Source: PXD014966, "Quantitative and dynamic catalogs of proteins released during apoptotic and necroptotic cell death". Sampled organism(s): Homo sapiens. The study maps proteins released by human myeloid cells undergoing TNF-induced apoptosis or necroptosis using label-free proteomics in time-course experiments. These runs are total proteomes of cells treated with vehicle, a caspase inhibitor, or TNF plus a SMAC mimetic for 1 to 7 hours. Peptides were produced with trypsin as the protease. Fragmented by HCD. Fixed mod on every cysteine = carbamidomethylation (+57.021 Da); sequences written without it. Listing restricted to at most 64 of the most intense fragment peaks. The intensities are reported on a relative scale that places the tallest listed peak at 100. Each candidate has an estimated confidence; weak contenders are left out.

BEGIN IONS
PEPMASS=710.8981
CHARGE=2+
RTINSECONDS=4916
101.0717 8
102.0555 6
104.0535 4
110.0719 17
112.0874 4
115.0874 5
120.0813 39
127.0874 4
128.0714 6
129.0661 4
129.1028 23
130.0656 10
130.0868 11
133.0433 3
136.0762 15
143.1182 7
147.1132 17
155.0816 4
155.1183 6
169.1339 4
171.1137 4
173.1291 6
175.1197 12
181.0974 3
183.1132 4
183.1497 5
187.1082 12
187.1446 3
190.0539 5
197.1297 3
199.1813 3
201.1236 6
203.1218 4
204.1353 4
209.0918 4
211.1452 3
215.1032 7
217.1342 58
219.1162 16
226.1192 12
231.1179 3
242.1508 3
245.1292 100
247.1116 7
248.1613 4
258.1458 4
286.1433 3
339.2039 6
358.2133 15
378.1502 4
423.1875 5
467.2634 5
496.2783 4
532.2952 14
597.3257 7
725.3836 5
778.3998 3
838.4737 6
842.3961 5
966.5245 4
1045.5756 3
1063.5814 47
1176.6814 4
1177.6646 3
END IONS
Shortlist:
1. PFLPQLQTTFTK, probability 99%
Modifications: none; Molecular formula: C68H105N15O18; Calculated monoisotopic mass: 1419.7762 Da; Precursor neutral mass: 1419.782 Da
Annotated peaks:
101.07 imm(Q)
120.08 imm(F)
129.10 y1-18
130.09 y1-17
147.11 y1
183.15 int LP-28
211.15 int LP
217.13 a2
226.12 int PQ
242.15 int QL
245.13 b2
248.16 y2
339.20 int LPQ
358.21 b3
467.26 int PQLQ
496.28 y4
532.30 y9^2
597.33 y5
725.38 y6
838.47 y7
966.52 y8
1045.58 y9-18
1063.58 y9